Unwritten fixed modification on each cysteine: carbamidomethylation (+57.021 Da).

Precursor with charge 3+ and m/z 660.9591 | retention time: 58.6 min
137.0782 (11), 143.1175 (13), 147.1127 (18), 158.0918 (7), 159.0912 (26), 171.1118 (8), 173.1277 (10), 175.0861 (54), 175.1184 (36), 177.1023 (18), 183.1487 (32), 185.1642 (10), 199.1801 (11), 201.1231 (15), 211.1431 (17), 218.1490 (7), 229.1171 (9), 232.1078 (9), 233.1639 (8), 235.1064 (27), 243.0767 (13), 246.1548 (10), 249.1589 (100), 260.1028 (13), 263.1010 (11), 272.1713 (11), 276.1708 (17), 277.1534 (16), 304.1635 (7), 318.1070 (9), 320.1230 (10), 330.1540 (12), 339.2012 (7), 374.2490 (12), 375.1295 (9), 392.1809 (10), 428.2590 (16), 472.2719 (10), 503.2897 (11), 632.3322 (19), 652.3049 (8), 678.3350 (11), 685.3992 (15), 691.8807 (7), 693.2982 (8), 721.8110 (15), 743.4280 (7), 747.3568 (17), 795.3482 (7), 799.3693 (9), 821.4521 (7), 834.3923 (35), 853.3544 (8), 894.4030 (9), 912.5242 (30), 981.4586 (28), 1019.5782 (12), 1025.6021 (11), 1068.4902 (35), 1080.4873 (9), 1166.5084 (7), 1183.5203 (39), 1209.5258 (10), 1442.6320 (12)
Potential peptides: {"YIDFGW[+15.9949]DSFSDEEKAR": 0.90}
Molecular formula: C89H121N21O31 | Monoisotopic mass: 1979.8537 Da | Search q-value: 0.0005 | From protein: Protein fucoxanthin chlorophyll a/c protein (PTTT1_LOCUS16897, A0A8J9S4P9) | Residues the ladder does not order: Y1-I2
Assigned peaks: [(175.1184, "y1"), (246.1548, "y2"), (374.2490, "y3"), (503.2897, "y4"), (632.3322, "y5"), (747.3568, "y6"), (834.3923, "y7"), (981.4586, "y8"), (1068.4902, "y9"), (1183.5203, "y10"), (693.2982, "y11 2+"), (721.8110, "y12 2+"), (795.3482, "y13 2+"), (277.1534, "b2"), (392.1809, "b3"), (158.0918, "y1-NH3"), (249.1589, "a2"), (201.1231, "internal ID-CO"), (229.1171, "internal ID"), (232.1078, "internal GW[+15.9949]-CO"), (235.1064, "internal SF"), (260.1028, "internal GW[+15.9949]"), (263.1010, "internal DF"), (318.1070, "internal W[+15.9949]D"), (320.1230, "internal DFG"), (375.1295, "internal GW[+15.9949]D"), (159.0912, "imm(W)")]

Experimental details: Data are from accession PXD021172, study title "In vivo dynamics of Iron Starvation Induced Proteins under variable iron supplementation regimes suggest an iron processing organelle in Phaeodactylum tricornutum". The biological material was derived from Phaeodactylum tricornutum. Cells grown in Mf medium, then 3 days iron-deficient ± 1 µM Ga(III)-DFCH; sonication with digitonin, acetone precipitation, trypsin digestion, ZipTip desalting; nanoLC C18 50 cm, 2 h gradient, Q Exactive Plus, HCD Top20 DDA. Experimental condition: material: cells. Protease used: trypsin. Instrument | Q Exactive Plus.